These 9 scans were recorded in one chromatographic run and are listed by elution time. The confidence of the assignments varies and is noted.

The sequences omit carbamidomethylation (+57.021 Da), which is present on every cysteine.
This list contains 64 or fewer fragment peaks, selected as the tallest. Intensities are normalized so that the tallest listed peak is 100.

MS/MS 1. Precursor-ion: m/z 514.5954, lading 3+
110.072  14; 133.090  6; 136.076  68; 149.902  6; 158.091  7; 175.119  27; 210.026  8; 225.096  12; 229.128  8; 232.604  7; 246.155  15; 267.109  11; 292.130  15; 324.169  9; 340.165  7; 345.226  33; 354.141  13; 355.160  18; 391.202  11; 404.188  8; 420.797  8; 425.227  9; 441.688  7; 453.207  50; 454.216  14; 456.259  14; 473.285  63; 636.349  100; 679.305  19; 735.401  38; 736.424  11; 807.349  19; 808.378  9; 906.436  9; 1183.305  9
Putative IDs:
#1 VSHEPEQVYQVAR | 99%
Modifications: none
Chemical formula: C67H104N20O22
Source protein: Choline transporter (proWX, A0A0H2URM9)
Annotation: {"636.349": "y5", "136.076": "imm(Y)", "473.285": "y4", "453.207": "b4", "735.401": "y6", "345.226": "y3", "175.119": "y1", "679.305": "b6", "807.349": "b7", "355.160": "int. PEQ", "246.155": "y2", "292.130": "int. YQ", "110.072": "imm(H)", "456.259": "y4-NH3", "354.141": "int. SHE", "267.109": "int. HE", "324.169": "b3", "906.436": "b8", "229.128": "y2-NH3", "404.188": "b7++", "158.091": "y1-NH3"}

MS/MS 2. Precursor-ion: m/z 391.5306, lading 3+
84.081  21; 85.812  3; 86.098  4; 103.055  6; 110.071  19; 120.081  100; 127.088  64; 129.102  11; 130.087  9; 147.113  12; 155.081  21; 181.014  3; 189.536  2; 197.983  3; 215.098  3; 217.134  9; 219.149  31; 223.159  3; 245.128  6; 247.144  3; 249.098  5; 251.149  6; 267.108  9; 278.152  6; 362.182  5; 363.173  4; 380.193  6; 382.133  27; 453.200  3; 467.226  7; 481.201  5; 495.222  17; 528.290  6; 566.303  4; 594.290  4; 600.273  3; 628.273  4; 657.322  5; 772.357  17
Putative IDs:
#1 GPFVDEHLMK | 99%
Modifications: none
Chemical formula: C53H81N13O15S
Source protein: Small ribosomal subunit protein uS19 (rpsS, P0A4B5)
Annotation: {"120.081": "imm(F)", "127.088": "a2", "219.149": "int. FV-CO", "382.133": "int. DEH", "155.081": "b2", "84.081": "imm(K-NH3)", "110.071": "imm(H)", "772.357": "y6", "147.113": "y1", "129.102": "y1-H2O", "217.134": "int. PF-CO", "130.087": "y1-NH3", "267.108": "int. EH", "278.152": "y2", "245.128": "int. PF", "251.149": "int. HL", "528.290": "y4", "380.193": "int. EHL", "362.182": "int. EHL-H2O", "249.098": "int. EH-H2O", "481.201": "int. VDEH", "86.098": "imm(L/I)", "247.144": "int. FV"}

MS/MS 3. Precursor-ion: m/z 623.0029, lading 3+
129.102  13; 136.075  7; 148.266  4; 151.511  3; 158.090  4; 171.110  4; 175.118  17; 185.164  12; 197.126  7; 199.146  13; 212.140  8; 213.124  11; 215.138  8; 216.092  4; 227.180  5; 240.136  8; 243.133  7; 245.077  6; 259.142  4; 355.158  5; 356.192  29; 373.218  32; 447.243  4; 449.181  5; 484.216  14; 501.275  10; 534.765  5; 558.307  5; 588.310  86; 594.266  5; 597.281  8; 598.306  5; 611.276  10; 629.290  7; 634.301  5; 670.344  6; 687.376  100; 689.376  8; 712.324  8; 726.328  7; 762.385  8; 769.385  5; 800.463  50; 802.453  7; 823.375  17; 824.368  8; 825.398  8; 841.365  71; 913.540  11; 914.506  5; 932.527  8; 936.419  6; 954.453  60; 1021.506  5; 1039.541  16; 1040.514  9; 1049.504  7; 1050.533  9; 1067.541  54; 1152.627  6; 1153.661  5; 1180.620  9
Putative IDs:
#1 EIDRDPDLLIVSQPTR | 99%
Modifications: none
Chemical formula: C80H135N23O28
Source protein: Sugar ABC transporter, ATP-binding protein (SP_0846, A0A0H2UPF8)
Annotation: {"687.376": "y6", "588.310": "y5", "841.365": "b7", "954.453": "b8", "1067.541": "b9", "800.463": "y7", "373.218": "y3", "356.192": "y3-NH3", "175.118": "y1", "1039.541": "a9", "484.216": "int. DRDP", "913.540": "y8", "501.275": "y4", "611.276": "b5-H2O", "1180.620": "b10", "215.138": "a2", "629.290": "b5", "726.328": "b6", "243.133": "b2", "1152.627": "a10", "670.344": "y6-NH3", "355.158": "b6-NH3++", "259.142": "y2-NH3", "158.090": "y1-NH3"}

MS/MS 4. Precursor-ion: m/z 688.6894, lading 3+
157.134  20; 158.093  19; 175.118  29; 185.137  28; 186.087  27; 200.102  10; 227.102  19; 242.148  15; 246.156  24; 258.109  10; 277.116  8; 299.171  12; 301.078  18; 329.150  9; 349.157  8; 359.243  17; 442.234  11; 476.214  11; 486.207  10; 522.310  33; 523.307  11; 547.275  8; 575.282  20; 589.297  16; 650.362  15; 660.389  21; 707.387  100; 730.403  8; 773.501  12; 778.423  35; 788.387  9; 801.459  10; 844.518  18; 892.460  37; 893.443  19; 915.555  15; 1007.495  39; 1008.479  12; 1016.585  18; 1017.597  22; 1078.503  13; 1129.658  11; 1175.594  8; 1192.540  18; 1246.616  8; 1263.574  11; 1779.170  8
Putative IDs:
#1 LAGAEFVIANADNAGQYLAR | 99%
Modifications: none
Chemical formula: C91H142N26O29
Source protein: Cell wall surface anchor family protein (SP_0463, A0A0H2UNM7)
Annotation: {"707.387": "y6", "1007.495": "y9", "892.460": "y8", "778.423": "y7", "522.310": "y4", "175.118": "y1", "186.087": "int. AN", "246.156": "y2", "157.134": "a2", "158.093": "y1-NH3", "359.243": "y3", "589.297": "b6", "650.362": "y5", "242.148": "b3", "299.171": "int. IAN", "442.234": "b5", "801.459": "b8", "258.109": "int. GAE", "200.102": "int. AGA"}

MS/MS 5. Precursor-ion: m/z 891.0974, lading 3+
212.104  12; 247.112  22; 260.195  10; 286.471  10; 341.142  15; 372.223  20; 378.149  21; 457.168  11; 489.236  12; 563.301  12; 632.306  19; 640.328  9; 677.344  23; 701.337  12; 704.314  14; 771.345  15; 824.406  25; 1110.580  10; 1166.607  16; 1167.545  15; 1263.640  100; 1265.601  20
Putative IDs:
#1 VM(ox)MLAAAIDNNTFPGGEVFNSSELK | 75%
#2 VMM(ox)LAAAIDNNTFPGGEVFNSSELK | 15%
Positional isomers that this scan does not fully resolve.
Source protein: Penicillin-binding protein 2x (pbpX, P14677)
Annotation (best match): {"1263.640": "y12", "824.406": "y7", "677.344": "y6", "247.112": "b2", "378.149": "b3", "632.306": "y12++", "341.142": "int. PGGE", "212.104": "int. PGG", "563.301": "y5", "260.195": "y2"}

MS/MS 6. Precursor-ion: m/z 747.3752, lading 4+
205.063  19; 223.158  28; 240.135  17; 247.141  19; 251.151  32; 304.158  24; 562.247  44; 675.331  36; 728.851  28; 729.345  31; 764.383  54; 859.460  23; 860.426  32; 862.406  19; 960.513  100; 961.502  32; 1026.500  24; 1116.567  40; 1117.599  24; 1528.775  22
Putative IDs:
#1 HLEFFNTHPYVAAPVM(ox)GVTLALEEER | 90%
Modifications: oxidation on M16
Chemical formula: C136H204N34O40S
Source protein: PTS system, mannose-specific IID component (SP_0282, A0A0H2UNG8)
Annotation: {"960.513": "y8", "764.383": "b13++", "562.247": "y4", "675.331": "y5", "251.151": "b2", "729.345": "y6-NH3", "728.851": "b12++", "223.158": "a2", "304.158": "y2", "859.460": "y7", "205.063": "int. M(ox)G", "240.135": "int. AAP"}

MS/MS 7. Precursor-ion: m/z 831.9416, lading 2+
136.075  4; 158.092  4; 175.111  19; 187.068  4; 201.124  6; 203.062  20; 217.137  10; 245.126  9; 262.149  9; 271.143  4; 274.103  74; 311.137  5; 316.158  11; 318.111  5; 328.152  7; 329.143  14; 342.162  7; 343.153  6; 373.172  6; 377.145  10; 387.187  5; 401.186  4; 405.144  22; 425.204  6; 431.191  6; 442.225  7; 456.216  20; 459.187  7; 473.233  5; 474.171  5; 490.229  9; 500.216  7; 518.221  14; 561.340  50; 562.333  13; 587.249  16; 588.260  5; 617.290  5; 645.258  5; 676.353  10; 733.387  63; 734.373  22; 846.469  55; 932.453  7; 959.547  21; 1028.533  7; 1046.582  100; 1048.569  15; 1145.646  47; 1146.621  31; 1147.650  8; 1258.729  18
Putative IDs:
#1 SDAMLVSLIGDSIVSR | 99%
Modifications: none
Chemical formula: C70H123N19O25S
Source protein: Capsular polysaccharide biosynthesis protein Cps4F (cps4F, A0A0H2UNL7)
Annotation: {"1046.582": "y10", "274.103": "b3", "733.387": "y7", "846.469": "y8", "561.340": "y5", "1145.646": "y11", "405.144": "b4", "959.547": "y9", "203.062": "b2", "1258.729": "y12", "518.221": "b5", "676.353": "y6", "377.145": "a4", "245.126": "y2-NH3", "490.229": "a5", "262.149": "y2", "500.216": "b5-H2O", "431.191": "int. DAML", "201.124": "int. SL", "373.172": "int. IGDS", "318.111": "int. DAM", "617.290": "b6", "158.092": "y1-NH3"}

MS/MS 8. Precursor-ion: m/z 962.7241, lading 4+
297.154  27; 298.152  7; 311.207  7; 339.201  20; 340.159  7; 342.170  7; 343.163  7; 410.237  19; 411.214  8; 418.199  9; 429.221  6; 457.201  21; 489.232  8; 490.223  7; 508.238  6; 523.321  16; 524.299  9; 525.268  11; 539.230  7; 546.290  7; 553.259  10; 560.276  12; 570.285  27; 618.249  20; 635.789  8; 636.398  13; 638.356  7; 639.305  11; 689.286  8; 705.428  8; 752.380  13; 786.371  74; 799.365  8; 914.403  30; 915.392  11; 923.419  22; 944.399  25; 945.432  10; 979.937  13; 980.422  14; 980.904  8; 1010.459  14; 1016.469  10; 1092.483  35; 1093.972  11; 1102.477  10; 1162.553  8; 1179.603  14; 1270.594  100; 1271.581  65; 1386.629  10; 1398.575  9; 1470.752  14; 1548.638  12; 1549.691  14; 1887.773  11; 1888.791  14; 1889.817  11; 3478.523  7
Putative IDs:
#1 DLNNLSLPQLALLAGMPQAPNQYDPYSHPEAAQDR | 90%
Modifications: none
Chemical formula: C168H259N47O55S
Source protein: Penicillin-binding protein 1A (ponA, Q04707)
Annotation: {"1270.594": "y11", "786.371": "y7", "1092.483": "y19++", "297.154": "int. PQA", "570.285": "b5", "944.399": "y16++", "923.419": "y8", "457.201": "b4", "618.249": "int. PNQYD", "339.201": "int. LPQ", "410.237": "int. PQLA", "523.321": "int. PQLAL", "1010.459": "y9", "752.380": "b7-H2O", "979.937": "y17++", "560.276": "y5", "1548.638": "y13", "639.305": "b6-H2O", "553.259": "b5-NH3", "418.199": "y3", "489.232": "y4", "635.789": "y11++", "340.159": "int. PNQ", "343.163": "b3"}

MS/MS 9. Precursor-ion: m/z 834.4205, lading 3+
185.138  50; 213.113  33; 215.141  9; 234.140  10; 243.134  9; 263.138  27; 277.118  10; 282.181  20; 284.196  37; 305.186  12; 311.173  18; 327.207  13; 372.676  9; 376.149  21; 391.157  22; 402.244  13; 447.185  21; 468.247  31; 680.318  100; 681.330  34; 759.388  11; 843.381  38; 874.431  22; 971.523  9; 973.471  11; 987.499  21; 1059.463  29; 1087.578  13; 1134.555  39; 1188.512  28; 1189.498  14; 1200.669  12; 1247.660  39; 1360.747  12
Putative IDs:
#1 AIVLNSVFENIIESEYPDYASK | 45%
#2 ALVLNSVFENIIESEYPDYASK | 45%
Leucine and isoleucine cannot be told apart here.
Annotation (best match): {"680.318": "y6", "843.381": "y7", "284.196": "b3", "468.247": "y4", "1059.463": "y9", "1188.512": "y10", "376.149": "int. YPD", "447.185": "int. PDYA", "1087.578": "b10", "305.186": "y3", "1200.669": "b11"}

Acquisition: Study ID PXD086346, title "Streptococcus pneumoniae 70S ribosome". This sample is of Streptococcus pneumoniae TIGR4 origin. Recorded for this sample: strain: TIGR4; material: purified 70S ribosome; genotype: wild type; extract: in-gel trypsin digest, three gel slices. Enzyme: trypsin. MS instrument: Q Exactive HF.